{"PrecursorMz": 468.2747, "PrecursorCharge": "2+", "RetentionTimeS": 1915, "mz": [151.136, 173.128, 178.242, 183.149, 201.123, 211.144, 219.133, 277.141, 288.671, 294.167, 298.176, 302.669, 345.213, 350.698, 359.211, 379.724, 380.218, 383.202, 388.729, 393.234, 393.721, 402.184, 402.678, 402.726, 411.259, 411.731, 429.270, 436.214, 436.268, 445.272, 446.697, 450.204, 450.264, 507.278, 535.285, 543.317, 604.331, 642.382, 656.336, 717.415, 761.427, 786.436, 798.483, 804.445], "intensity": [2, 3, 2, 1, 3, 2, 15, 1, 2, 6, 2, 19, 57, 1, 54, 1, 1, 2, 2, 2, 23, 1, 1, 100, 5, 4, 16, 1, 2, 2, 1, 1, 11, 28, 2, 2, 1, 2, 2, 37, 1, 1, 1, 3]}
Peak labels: 219.133 [y2]; 429.270 [y4]; 543.317 [y5]; 642.382 [y6]; 798.483 [y7]; 294.167 [b2]; 393.234 [b3]; 507.278 [b4]; 604.331 [b5]; 302.669 [b5++]; 717.415 [b6]; 359.211 [b6++]; 804.445 [b7]; 402.726 [b7++]; 201.123 [y2-H2O]; 411.259 [y4-H2O]; 277.141 [b2-NH3]; 350.698 [b6-NH3++]; 786.436 [b7-H2O]; 393.721 [b7-H2O++]; 183.149 [int. PL-CO]; 211.144 [int. PL]; 298.176 [int. PLS]
Sequences that fit:
1. HRVNPLSL, 0.99
Formula: C41H70N14O11; Precursor mass error: -0.0 ppm; Explained intensity: 76%; Backbone bonds with an ion: 7 of 7; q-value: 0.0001; Taxon: Homo sapiens; Observed mass: 934.535 Da

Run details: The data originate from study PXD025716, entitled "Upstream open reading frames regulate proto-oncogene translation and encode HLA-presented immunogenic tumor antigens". The sample under study is from Homo sapiens. Immunopeptidome study searching for HLA class I ligands derived from upstream open reading frames (uORFs) in malignant and benign tissues to find tumor-associated antigens. This deposit holds only benign CD34-enriched hematopoietic progenitor cells from five donors, each measured in 3 to 5 technical replicate injections. Recorded for this sample: material: CD34-enriched hematopoietic progenitor cells from mobilized blood; clinical group: benign (no hematological malignancy); extract: HLA class I peptides (W6/32 immunoaffinity); method: nano-LC-MS/MS, Orbitrap Fusion Lumos, CID, positive. Protease: none. Fragmentation was carried out by CID.